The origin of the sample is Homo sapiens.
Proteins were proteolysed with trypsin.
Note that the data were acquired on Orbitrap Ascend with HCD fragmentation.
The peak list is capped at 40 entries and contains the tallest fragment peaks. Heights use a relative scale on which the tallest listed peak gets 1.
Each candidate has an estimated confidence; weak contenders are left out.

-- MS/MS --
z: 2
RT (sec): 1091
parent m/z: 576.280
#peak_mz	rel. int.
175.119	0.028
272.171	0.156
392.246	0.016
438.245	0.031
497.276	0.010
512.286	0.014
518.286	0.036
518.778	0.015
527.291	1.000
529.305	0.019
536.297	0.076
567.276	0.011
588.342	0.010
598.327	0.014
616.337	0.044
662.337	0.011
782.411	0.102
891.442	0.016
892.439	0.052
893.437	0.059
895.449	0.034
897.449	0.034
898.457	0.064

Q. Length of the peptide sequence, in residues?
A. 7 amino acid residues.

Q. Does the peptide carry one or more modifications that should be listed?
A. Yes, report a TMTpro tag on the N-terminus and phosphorylation on S5.

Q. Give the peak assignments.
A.
y1 +R	175.119
y2 +P	272.171
b1 +[TMTpro]-S	392.246
b2 +H	529.305
b3 +S	616.337
y4-H3PO4	438.245
y6-H3PO4	662.337
b3-H2O	598.327
b5-H3PO4	782.411
a3	588.342
p-H3PO4++	527.291
p-H2O++	567.276

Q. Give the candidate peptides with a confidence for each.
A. [TMTpro]-SHSPS[Phospho]PR, probability 0.99

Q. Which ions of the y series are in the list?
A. y1 and y2.

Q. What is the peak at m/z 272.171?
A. m/z: 272.171 | Ion: y2 | Description: the last 2 residues (PR), charge 1+

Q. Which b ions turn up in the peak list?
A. b1, b2 and b3.